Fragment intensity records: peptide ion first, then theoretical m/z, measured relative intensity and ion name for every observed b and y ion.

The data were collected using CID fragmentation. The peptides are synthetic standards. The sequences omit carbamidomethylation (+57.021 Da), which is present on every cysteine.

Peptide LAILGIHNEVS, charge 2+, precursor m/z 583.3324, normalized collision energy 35
530.811;999 (b10 2+)
481.277;350 (b9 2+)
961.547;290 (b9)
755.368;130 (y7)
868.452;70 (y8)
298.213;60 (b3)
411.297;50 (b4)
468.318;40 (b5)
491.272;40 (y9 2+)
981.536;30 (y9)
1060.615;30 (b10)
185.128;20 (b2)
205.118;20 (y2)
698.347;20 (y6)
718.461;20 (b7)

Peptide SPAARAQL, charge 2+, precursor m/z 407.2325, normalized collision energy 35
363.716;999 (y7 2+)
629.373;929 (y6)
341.685;789 (b7 2+)
558.336;440 (y5)
185.092;360 (b2)
682.363;270 (b7)
256.129;240 (b3)
487.299;220 (y4)
315.190;210 (y6 2+)
327.166;200 (b4)
483.267;140 (b5)
554.305;100 (b6)
132.102;70 (y1)
331.198;60 (y3)
242.137;50 (b5 2+)
260.160;30 (y2)
726.426;20 (y7)

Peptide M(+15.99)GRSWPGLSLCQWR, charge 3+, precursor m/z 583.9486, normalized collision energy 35
649.287;999 (y4)
451.221;719 (b8 2+)
849.404;460 (y6)
551.279;440 (b10 2+)
788.351;440 (b7)
494.737;350 (b9 2+)
762.372;270 (y5)
695.324;240 (b12 2+)
489.257;210 (y3)
425.205;200 (y6 2+)
634.277;200 (b5)
558.785;190 (y9 2+)
631.294;190 (b11 2+)
361.198;180 (y2)
901.435;150 (b8)
325.147;120 (y4 2+)
481.747;110 (y7 2+)
381.689;90 (y5 2+)
394.679;70 (b7 2+)
651.824;70 (y10 2+)
988.467;70 (b9)
366.168;50 (b6 2+)
510.258;50 (y8 2+)
175.119;40 (y1)
448.197;40 (b4)
962.488;40 (y7)
1101.551;40 (b10)
317.642;30 (b5 2+)
731.329;30 (b6)
773.391;30 (y12 2+)
801.902;30 (y13 2+)
1019.509;30 (y8)
245.132;10 (y3 2+)

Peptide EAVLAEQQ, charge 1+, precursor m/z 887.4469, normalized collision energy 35
741.378;999 (b7)
613.319;609 (b6)
588.299;410 (y5)
687.367;270 (y6)
484.277;260 (b5)
475.215;250 (y4)
404.178;100 (y3)
275.135;90 (y2)
413.239;60 (b4)
300.155;30 (b3)
758.404;20 (y7)

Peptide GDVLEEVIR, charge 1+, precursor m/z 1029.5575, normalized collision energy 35
857.509;999 (y7)
516.314;90 (y4)
387.271;30 (y3)
643.293;30 (b6)
742.362;30 (b7)
758.441;20 (y6)
855.446;10 (b8)

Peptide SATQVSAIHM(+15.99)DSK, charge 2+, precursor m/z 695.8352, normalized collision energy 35
904.419;999 (y8)
633.266;452 (y5)
616.801;410 (y11 2+)
1157.526;326 (b11)
1003.488;305 (y9)
817.387;242 (y7)
746.350;210 (y6)
496.207;158 (y4)
895.463;147 (b9)
487.251;126 (b5)
234.145;105 (y2)
758.404;95 (b8)
566.277;84 (y10 2+)
1244.558;63 (b12)
388.183;53 (b4)
645.320;53 (b7)
574.283;42 (b6)
1042.499;42 (b10)
1131.546;42 (y10)
349.172;32 (y3)
652.319;32 (y12 2+)
260.124;21 (b3)
452.713;21 (y8 2+)
1232.594;21 (y11)
502.247;11 (y9 2+)

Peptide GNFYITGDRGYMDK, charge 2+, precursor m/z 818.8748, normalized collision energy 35
1042.462;999 (y9)
769.366;639 (y6)
941.415;480 (y8)
1155.546;480 (y10)
733.343;470 (y12 2+)
1490.637;390 (b13)
659.808;370 (y11 2+)
1024.485;280 (b9)
1375.610;280 (b12)
1244.569;210 (b11)
319.140;200 (b3)
578.277;180 (y10 2+)
1318.610;180 (y11)
482.203;130 (b4)
613.265;120 (y5)
595.287;110 (b5)
868.384;100 (b8)
393.180;90 (y3)
884.393;90 (y7)
262.140;80 (y2)
696.335;70 (b6)
790.364;70 (y13 2+)
1081.506;50 (b10)
556.244;30 (y4)
745.822;30 (b13 2+)
753.357;30 (b7)
521.735;20 (y9 2+)
622.788;20 (b11 2+)
688.309;20 (b12 2+)
1465.678;20 (y12)
442.700;10 (y7 2+)

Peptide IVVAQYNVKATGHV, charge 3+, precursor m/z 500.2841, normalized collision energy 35
643.846;999 (y12 2+)
594.343;90 (b11 2+)
213.160;70 (b2)
383.265;50 (b4)
693.380;40 (y13 2+)
312.228;20 (b3)
558.793;20 (y10 2+)

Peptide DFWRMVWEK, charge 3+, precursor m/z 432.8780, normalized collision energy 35
517.766;999 (y7 2+)
424.726;300 (y6 2+)
462.235;230 (y3)
263.103;180 (b2)
418.200;140 (b6 2+)
368.665;120 (b5 2+)
561.303;80 (y4)
303.145;70 (b4 2+)
605.283;60 (b4)
346.675;40 (y5 2+)
591.300;40 (y8 2+)
736.324;40 (b5)
147.113;30 (y1)
692.344;30 (y5)
231.621;20 (y3 2+)
281.155;20 (y4 2+)
511.239;20 (b7 2+)
575.761;20 (b8 2+)
276.155;10 (y2)
449.182;10 (b3)

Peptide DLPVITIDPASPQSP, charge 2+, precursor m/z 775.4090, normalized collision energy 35
798.363;999 (y8)
752.455;666 (b7)
683.336;588 (y7)
1012.495;588 (y10)
1122.604;411 (b11)
867.482;372 (b8)
1125.579;274 (y11)
538.324;255 (b5)
428.214;235 (y4)
425.239;176 (b4)
639.371;157 (b6)
515.246;118 (y5)
1035.572;118 (b10)
911.447;98 (y9)
1434.747;98 (b14)
326.171;39 (b3)
1347.715;39 (b13)

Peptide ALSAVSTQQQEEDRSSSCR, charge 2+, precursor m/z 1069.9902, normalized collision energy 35
752.347;999 (y6)
596.246;594 (y5)
977.930;270 (y17 2+)
1387.634;270 (b13)
849.361;243 (y14 2+)
867.374;203 (y7)
1543.735;203 (b14)
996.416;189 (y8)
758.404;135 (b8)
934.414;122 (y16 2+)
805.845;108 (y13 2+)
886.463;108 (b9)
1630.767;108 (b15)
691.292;95 (y11 2+)
1125.459;95 (y9)
1964.861;95 (b18)
509.214;81 (y4)
1143.564;81 (b11)
1272.607;81 (b12)
442.266;67 (b5)
1034.472;67 (y18 2+)
627.262;54 (y10 2+)
859.403;54 (b16 2+)
898.895;54 (y15 2+)
1014.521;54 (b10)
1804.831;54 (b17)
755.321;40 (y12 2+)
1717.799;40 (b16)
422.182;27 (y3)
630.346;27 (b7)
815.887;27 (b15 2+)
335.150;13 (y2)
529.298;13 (b6)
902.919;13 (b17 2+)

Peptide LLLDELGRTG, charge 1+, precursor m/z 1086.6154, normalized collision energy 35
632.336;999 (y6)
910.536;430 (b8)
503.294;260 (y5)
1011.583;190 (b9)
747.363;90 (y7)
860.447;70 (y8)
584.329;60 (b5)
973.531;60 (y9)
697.413;40 (b6)
390.210;20 (y4)
455.286;10 (b4)

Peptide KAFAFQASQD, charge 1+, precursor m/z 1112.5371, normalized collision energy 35
979.500;999 (b9)
764.409;519 (b7)
851.441;380 (b8)
693.372;250 (b6)
565.313;200 (b5)
913.405;90 (y8)
695.299;80 (y6)
418.245;70 (b4)
548.231;70 (y5)
984.442;70 (y9)
347.208;40 (b3)
766.337;40 (y7)
420.173;20 (y4)